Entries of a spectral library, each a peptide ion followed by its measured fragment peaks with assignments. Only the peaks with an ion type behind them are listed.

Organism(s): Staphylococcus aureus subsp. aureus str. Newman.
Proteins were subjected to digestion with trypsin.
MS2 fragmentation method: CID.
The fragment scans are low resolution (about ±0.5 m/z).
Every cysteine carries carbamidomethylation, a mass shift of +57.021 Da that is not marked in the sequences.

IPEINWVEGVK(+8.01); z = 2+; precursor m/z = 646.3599
311.23|2 (y3)
340.18|3 (b3)
440.24|2 (y4)
567.32|1 (b5)
589.82|100 (y10 2+)
637.48|5 (prec-H2O 2+)
839.43|13 (y7)
952.59|9 (y8)
1081.63|12 (y9)
1137.66|2 (b10)
1178.78|4 (y10)
Assignment confidence: very high, 99%

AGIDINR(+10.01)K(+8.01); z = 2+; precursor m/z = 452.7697
137.11|3 (y1-H2O)
155.09|5 (y1)
242.20|9 (b3)
321.30|3 (y2)
332.17|26 (y5 2+)
357.18|33 (b4)
388.66|64 (y6 2+)
417.26|67 (y3-H2O or y7 2+)
442.33|9 (a5)
443.59|52 (prec-H2O 2+)
470.27|3 (b5)
548.40|65 (y4)
645.42|15 (y5-H2O)
663.43|100 (y5)
750.51|11 (b7)
776.53|9 (y6)
Assignment confidence: very high, 99%

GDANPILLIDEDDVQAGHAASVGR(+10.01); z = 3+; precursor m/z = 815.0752
499.40|3 (y5)
551.31|9 (b6-NH3)
570.28|5 (y6)
646.91|5 (y13 2+)
664.52|11 (b7-NH3)
681.47|8 (b7)
696.16|23 (y20 3+)
711.36|9 (y14 2+)
734.26|12 (y21 3+)
764.61|6 (y8)
769.01|58 (y15 2+)
794.50|12 (b8)
825.64|19 (y16 2+)
835.37|8 (y9)
882.09|86 (y17 2+)
907.61|7 (b9)
938.75|56 (y18 2+)
963.70|5 (y10)
995.08|7 (y19 2+)
1043.61|100 (y20 2+)
1100.96|8 (y21 2+)
Assignment confidence: very high, 99%

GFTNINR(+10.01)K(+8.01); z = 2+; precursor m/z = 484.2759
177.11|10 (a2)
205.09|6 (b2)
288.26|4 (b3-H2O)
306.22|5 (b3)
321.34|2 (y2)
373.43|22 (y6-H2O 2+)
382.27|59 (y6 2+)
402.30|4 (b4-H2O)
417.35|4 (y3-H2O)
420.23|3 (b4)
435.36|25 (y3)
475.31|100 (prec-H2O 2+)
533.36|4 (b5)
548.46|17 (y4)
662.51|25 (y5)
745.55|5 (y6-H2O)
746.55|8 (y6-NH3)
763.56|24 (y6)
764.53|2 (y6 isotope)
813.56|7 (b7)
Assignment confidence: very high, 99%

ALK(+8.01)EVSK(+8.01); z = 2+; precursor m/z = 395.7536
137.12|13 (y1-H2O)
155.09|5 (y1)
157.13|20 (a2)
185.23|9 (b2)
224.17|3 (y2-H2O)
242.16|8 (y2)
303.77|26 (y5 2+)
321.32|6 (b3)
341.30|10 (y3)
386.98|100 (prec-H2O 2+)
452.35|6 (y4-H2O)
470.36|21 (y4)
471.40|4 (y4 isotope)
549.39|9 (b5)
588.47|10 (y5-H2O)
606.50|69 (y5)
607.48|9 (y5 isotope)
636.44|9 (b6)
637.44|4 (b6 isotope)
Assignment confidence: very high, 99%